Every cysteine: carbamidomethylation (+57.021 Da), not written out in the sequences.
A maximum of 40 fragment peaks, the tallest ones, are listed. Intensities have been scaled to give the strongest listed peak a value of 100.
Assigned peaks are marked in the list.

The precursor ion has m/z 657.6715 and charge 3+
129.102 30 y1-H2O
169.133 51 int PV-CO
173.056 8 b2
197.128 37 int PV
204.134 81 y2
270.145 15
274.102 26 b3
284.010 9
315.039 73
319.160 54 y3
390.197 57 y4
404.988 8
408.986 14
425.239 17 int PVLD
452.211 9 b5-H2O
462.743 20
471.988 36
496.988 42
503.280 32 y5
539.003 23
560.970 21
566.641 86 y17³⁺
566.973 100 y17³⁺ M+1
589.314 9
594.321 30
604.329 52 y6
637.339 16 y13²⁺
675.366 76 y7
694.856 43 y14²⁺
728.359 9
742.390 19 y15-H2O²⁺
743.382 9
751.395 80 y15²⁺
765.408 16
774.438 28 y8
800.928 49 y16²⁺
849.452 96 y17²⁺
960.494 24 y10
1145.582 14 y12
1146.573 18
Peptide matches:
#1 GDTPVLDKGQGEVATIAN(+0.98)GK - 99%
Theoretical neutral mass: 1969.9956 Da
Precursor error: -1.5 ppm
Protein's organism: Homo sapiens
Precursor neutral mass: 1969.993 Da
Stretches of unproven order: G1-D2, G9-Q10, G11-E12, G19-K20

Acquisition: Sample source (organism): Homo sapiens. enzyme=trypsin. Fragmentation by HCD.